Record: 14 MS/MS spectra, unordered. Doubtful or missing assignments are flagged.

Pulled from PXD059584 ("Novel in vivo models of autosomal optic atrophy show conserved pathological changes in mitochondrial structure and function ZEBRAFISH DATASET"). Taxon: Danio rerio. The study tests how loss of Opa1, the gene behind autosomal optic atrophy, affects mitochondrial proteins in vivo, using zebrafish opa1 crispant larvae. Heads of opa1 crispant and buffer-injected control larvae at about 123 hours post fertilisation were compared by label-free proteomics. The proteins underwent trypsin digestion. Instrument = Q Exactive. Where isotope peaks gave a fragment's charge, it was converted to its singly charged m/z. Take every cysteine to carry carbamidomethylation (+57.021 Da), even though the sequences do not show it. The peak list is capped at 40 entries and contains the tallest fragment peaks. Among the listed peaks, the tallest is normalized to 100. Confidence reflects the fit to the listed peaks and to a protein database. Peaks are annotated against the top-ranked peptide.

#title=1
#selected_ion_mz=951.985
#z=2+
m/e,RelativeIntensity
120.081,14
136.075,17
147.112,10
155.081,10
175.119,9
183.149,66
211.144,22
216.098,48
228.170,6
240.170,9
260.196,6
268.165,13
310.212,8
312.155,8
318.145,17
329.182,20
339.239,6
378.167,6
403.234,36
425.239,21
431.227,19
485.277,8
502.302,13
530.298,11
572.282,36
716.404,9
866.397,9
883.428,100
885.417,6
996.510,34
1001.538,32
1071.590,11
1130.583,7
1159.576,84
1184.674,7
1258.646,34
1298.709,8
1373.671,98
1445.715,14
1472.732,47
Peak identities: [(175.119, "y1 +R"), (572.282, "y4 +FYS"), (883.428, "y7 +PVD"), (996.510, "y8 +I"), (1159.576, "y9 +Y"), (1258.646, "y10 +V"), (1373.671, "y11 +D"), (1472.732, "y12 +V"), (318.145, "b3 +YGP"), (431.227, "b4 +I"), (530.298, "b5 +V"), (866.397, "y7-17"), (403.234, "a4"), (502.302, "a5"), (155.081, "internal GP"), (183.149, "internal PI-28"), (211.144, "internal PI"), (268.165, "internal GPI"), (310.212, "internal PIV"), (312.155, "internal PVD"), (378.167, "internal DVY"), (425.239, "internal PIVD"), (120.081, "F immonium"), (136.075, "Y immonium")]
Candidates, best first:
1. YGPIVDVYIPVDFYSR (99%)
Species: Danio rerio

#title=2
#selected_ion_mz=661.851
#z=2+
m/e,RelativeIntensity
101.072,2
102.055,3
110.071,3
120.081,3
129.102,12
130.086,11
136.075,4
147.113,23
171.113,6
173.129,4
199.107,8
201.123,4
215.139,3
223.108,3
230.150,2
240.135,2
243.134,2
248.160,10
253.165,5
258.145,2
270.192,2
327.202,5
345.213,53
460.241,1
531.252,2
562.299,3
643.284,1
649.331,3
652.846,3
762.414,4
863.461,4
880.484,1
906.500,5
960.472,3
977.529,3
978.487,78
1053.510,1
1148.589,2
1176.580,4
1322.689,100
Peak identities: [(147.113, "y1 +K"), (248.160, "y2 +T"), (345.213, "y3 +P"), (460.241, "y4 +D"), (1053.510, "y9"), (270.192, "b2 +IR"), (562.299, "b4 +YE"), (649.331, "b5 +S"), (762.414, "b6 +L"), (863.461, "b7 +T"), (978.487, "b8 +D"), (1176.580, "b10 +PT"), (129.102, "y1-18"), (130.086, "y1-17"), (230.150, "y2-18"), (327.202, "y3-18"), (253.165, "b2-17"), (960.472, "b8-18"), (1148.589, "a10"), (652.846, "precursor-18^2+"), (1322.689, "precursor"), (171.113, "internal PT-28"), (173.129, "internal SL-28"), (199.107, "internal PT"), (201.123, "internal SL"), (215.139, "internal LT"), (102.055, "E immonium"), (136.075, "Y immonium")]
Candidates, best first:
1. IRYESLTDPTK (99%)
Species: Danio rerio

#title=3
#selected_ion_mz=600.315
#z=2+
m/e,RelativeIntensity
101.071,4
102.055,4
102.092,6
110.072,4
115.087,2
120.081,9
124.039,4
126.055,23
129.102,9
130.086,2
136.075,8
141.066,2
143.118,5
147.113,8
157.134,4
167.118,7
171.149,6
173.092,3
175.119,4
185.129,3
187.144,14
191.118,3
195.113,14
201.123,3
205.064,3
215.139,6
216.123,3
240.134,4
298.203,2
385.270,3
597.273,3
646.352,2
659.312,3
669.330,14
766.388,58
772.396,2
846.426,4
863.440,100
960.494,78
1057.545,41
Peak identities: [(669.330, "y5"), (766.388, "y6 +P"), (863.440, "y7 +P"), (960.494, "y8 +P"), (1057.545, "y9 +P"), (240.134, "b3 +AAP"), (115.087, "a2"), (167.118, "internal PP-28"), (195.113, "internal PP"), (136.075, "Y immonium")]
Candidates, best first:
1. AAPPPPPARYY (99%)
Species: Danio rerio

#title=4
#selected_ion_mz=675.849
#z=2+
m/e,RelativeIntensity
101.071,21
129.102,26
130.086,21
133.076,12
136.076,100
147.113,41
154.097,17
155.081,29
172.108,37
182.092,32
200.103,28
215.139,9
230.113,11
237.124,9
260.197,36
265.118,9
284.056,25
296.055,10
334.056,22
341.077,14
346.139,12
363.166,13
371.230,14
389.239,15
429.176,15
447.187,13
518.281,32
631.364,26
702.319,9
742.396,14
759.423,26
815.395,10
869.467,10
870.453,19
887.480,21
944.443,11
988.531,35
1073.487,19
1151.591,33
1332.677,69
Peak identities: [(147.113, "y1 +K"), (260.197, "y2 +L"), (389.239, "y3 +E"), (518.281, "y4 +E"), (631.364, "y5 +I"), (759.423, "y6 +Q"), (887.480, "y7 +Q"), (988.531, "y8 +T"), (1151.591, "y9 +Y"), (200.103, "b2 +QA"), (363.166, "b3 +Y"), (129.102, "y1-18"), (130.086, "y1-17"), (371.230, "y3-18"), (742.396, "y6-17"), (869.467, "y7-18"), (870.453, "y7-17"), (182.092, "b2-18"), (346.139, "b3-17"), (447.187, "b4-17"), (702.319, "b6-18"), (815.395, "b7-18"), (944.443, "b8-18"), (1073.487, "b9-18"), (101.071, "a1"), (172.108, "a2"), (230.113, "internal TQ"), (237.124, "internal YT-28"), (265.118, "internal YT"), (136.076, "Y immonium")]
Candidates, best first:
1. QAYTQQIEELK (99%)

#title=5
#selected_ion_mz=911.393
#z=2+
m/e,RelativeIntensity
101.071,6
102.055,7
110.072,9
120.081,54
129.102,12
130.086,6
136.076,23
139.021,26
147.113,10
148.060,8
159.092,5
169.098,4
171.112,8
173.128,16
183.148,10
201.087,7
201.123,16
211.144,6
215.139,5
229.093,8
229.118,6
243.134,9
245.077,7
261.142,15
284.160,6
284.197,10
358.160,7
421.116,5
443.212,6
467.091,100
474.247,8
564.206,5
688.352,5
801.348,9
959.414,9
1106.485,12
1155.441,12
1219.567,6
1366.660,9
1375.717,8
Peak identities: [(148.060, "y1 +E"), (261.142, "y2 +L"), (229.093, "b2 +NN"), (564.206, "b5 +DGY"), (243.134, "y2-18"), (102.055, "E immonium"), (120.081, "F immonium"), (136.076, "Y immonium")]
Candidates, best first:
1. NNDGYIDYAEFATSLE (90%)
Species: Danio rerio

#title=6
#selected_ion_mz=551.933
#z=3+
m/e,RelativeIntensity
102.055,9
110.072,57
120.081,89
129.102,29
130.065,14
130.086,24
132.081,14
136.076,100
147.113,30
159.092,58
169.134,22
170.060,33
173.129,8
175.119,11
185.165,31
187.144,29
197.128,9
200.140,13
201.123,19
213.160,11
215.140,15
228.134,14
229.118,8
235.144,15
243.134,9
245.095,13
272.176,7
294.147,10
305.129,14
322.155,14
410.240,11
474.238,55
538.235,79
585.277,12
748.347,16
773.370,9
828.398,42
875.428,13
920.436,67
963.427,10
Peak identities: [(147.113, "y1 +K"), (294.147, "y2 +M[Oxidation]"), (538.235, "y4 +PM[Oxidation]"), (920.436, "b8"), (129.102, "y1-18"), (130.086, "y1-17"), (474.238, "y4-64"), (228.134, "internal GGL"), (110.072, "H immonium"), (120.081, "F immonium")]
Candidates, best first:
1. FGGLHFFNPVPM[Oxidation]M[Oxidation]K (90%)
Species: Danio rerio

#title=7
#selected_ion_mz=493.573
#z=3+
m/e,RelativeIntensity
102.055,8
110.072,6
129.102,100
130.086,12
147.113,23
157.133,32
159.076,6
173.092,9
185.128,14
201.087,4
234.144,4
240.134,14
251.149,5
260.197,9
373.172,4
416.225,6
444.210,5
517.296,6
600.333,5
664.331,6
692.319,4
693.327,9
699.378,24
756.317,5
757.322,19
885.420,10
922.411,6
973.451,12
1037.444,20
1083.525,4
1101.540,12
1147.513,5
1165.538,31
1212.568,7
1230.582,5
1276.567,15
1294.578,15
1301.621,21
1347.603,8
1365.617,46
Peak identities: [(147.113, "y1 +K"), (260.197, "y2 +I"), (517.296, "y4 +EQ"), (664.331, "y5 +M[Oxidation]"), (922.411, "y7 +EE"), (1037.444, "y8 +D"), (1165.538, "y9 +K"), (1294.578, "y10 +E"), (1365.617, "y11 +A"), (185.128, "b2 +LA"), (129.102, "y1-18"), (130.086, "y1-17"), (600.333, "y5-64"), (973.451, "y8-64"), (1101.540, "y9-64"), (1230.582, "y10-64"), (1276.567, "y10-18"), (1301.621, "y11-64"), (1347.603, "y11-18"), (157.133, "a2"), (173.092, "internal AE-28"), (201.087, "internal AE"), (373.172, "internal EKD"), (444.210, "internal AEKD"), (102.055, "E immonium")]
Candidates, best first:
1. LAEKDEEM[Oxidation]EQIK (99%)
Species: Danio rerio

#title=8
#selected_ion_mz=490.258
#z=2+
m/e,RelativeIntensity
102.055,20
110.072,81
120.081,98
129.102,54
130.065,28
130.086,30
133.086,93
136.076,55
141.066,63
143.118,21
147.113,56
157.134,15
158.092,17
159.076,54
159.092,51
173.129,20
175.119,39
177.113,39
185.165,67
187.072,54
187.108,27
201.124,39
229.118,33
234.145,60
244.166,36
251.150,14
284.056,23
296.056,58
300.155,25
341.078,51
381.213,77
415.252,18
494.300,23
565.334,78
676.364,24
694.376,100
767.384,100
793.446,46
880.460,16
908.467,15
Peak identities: [(147.113, "y1 +K"), (234.145, "y2 +S"), (381.213, "y3 +F"), (494.300, "y4 +I"), (565.334, "y5 +A"), (694.376, "y6 +E"), (793.446, "y7 +V"), (908.467, "y8 +D"), (187.072, "b2 +AD"), (129.102, "y1-18"), (130.086, "y1-17"), (676.364, "y6-18"), (159.076, "a2"), (300.155, "internal VEA"), (102.055, "E immonium"), (120.081, "F immonium")]
Candidates, best first:
1. ADVEAIFSK (99%)

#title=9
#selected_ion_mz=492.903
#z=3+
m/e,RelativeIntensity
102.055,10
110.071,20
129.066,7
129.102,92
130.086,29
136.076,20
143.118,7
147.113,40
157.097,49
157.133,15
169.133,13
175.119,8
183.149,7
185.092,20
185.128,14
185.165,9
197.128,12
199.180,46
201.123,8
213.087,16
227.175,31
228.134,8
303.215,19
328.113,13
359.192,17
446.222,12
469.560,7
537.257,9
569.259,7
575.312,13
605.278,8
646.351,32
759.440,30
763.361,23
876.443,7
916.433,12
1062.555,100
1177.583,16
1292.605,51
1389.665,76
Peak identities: [(147.113, "y1 +K"), (359.192, "y3 +PD"), (446.222, "y4 +S"), (1062.555, "y9"), (1177.583, "y10 +D"), (1292.605, "y11 +D"), (1389.665, "y12 +P"), (185.092, "b2 +SP"), (129.102, "y1-18"), (130.086, "y1-17"), (157.097, "a2"), (201.123, "internal IS"), (213.087, "internal PD"), (328.113, "internal PDD"), (136.076, "Y immonium")]
Candidates, best first:
1. SPDDPSRYISPDK (99%)
Species: Danio rerio

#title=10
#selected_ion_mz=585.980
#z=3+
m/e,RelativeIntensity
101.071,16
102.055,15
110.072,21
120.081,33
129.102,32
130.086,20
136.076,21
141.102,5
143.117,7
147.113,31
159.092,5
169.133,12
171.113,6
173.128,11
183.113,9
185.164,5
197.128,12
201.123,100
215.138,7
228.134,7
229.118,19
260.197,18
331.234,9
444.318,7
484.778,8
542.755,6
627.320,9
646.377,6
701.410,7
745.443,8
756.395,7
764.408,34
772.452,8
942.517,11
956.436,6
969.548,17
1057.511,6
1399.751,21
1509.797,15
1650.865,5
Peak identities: [(147.113, "y1 +K"), (260.197, "y2 +L"), (331.234, "y3 +A"), (444.318, "y4 +I"), (772.452, "y7 +AEQ"), (1399.751, "y12"), (764.408, "y13^2+ +Q"), (229.118, "b2 +DL"), (627.320, "b5 +QNR"), (129.102, "y1-18"), (130.086, "y1-17"), (1509.797, "y13-18"), (201.123, "a2"), (101.071, "Q immonium"), (102.055, "E immonium")]
Candidates, best first:
1. DLQNRLDEAEQIALK (99%)
Species: Danio rerio

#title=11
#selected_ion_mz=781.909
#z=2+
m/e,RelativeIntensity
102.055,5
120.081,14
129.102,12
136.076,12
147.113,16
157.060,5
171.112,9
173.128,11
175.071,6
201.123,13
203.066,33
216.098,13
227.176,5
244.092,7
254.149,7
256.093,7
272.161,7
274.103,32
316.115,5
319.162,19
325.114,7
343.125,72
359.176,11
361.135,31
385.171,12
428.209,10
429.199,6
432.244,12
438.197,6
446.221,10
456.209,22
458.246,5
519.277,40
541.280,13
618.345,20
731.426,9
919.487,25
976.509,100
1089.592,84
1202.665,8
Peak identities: [(147.113, "y1 +K"), (319.162, "y3 +GD"), (432.244, "y4 +I"), (519.277, "y5 +S"), (618.345, "y6 +V"), (731.426, "y7 +I"), (919.487, "y9 +GM"), (976.509, "y10 +G"), (1089.592, "y11 +L"), (1202.665, "y12 +I"), (203.066, "b2 +SD"), (274.103, "b3 +A"), (361.135, "b4 +S"), (129.102, "y1-18"), (256.093, "b3-18"), (343.125, "b4-18"), (456.209, "b5-18"), (175.071, "a2"), (171.112, "internal LG"), (173.128, "internal SI-28"), (201.123, "internal SI"), (227.176, "internal IL"), (254.149, "internal ASI-18"), (272.161, "internal ASI"), (359.176, "internal LGGM")]
Candidates, best first:
1. SDASILGGMIVSIGDK (99%)
Species: Danio rerio

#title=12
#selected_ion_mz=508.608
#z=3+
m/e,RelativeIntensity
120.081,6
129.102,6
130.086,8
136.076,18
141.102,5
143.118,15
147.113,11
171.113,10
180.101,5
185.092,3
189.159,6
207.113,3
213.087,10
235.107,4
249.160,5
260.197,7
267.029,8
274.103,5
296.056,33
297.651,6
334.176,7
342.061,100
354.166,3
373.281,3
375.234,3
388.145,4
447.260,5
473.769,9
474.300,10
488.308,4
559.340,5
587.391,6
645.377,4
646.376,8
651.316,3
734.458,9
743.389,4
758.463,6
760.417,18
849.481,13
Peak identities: [(147.113, "y1 +K"), (260.197, "y2 +I"), (373.281, "y3 +L"), (488.308, "y4 +D"), (559.340, "y5 +A"), (646.376, "y6 +S"), (760.417, "y7 +N"), (171.113, "b2 +VA"), (334.176, "b3 +Y"), (447.260, "b4 +L"), (651.316, "b6 +M[Oxidation]G"), (129.102, "y1-18"), (130.086, "y1-17"), (743.389, "y7-17"), (143.118, "a2"), (274.103, "internal SAD"), (388.145, "internal NSAD"), (136.076, "Y immonium")]
Candidates, best first:
1. VAYLM[Oxidation]GLNSADLIK (99%)

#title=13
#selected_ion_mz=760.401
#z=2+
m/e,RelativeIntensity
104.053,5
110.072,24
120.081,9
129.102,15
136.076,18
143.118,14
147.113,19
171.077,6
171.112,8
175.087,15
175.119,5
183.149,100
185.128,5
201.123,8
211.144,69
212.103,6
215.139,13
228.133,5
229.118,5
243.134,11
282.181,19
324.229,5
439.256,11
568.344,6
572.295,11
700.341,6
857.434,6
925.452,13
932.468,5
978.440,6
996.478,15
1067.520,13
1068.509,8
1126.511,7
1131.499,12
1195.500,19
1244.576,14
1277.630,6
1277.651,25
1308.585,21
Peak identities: [(147.113, "y1 +K"), (925.452, "y9"), (996.478, "y10 +A"), (1067.520, "y11 +A"), (1277.651, "y13 +PL"), (243.134, "b2 +IE"), (129.102, "y1-18"), (215.139, "a2"), (104.053, "M immonium")]
Candidates, best first:
1. IEPLAAGTM[Oxidation]TGMAIK (50%)
2. IEPLAAGTMTGM[Oxidation]AIK (40%)
Positional isomers that this scan does not fully resolve.
Species: Danio rerio

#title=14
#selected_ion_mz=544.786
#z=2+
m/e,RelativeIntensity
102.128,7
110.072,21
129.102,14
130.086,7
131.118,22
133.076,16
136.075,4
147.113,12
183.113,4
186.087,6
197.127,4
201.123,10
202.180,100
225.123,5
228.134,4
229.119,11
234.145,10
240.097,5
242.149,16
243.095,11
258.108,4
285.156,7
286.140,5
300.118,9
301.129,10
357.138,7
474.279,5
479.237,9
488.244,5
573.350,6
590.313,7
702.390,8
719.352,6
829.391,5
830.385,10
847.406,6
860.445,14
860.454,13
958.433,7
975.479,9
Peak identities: [(147.113, "y1 +K"), (474.279, "y4 +NGR"), (573.350, "y5 +V"), (702.390, "y6 +E"), (860.454, "y8 +GT"), (975.479, "y9 +D"), (488.244, "y9^2+"), (229.119, "b2 +LD"), (286.140, "b3 +G"), (129.102, "y1-18"), (130.086, "y1-17"), (479.237, "y9-18^2+"), (201.123, "a2")]
Candidates, best first:
1. LDGTEVNGRK (90%)
Species: Danio rerio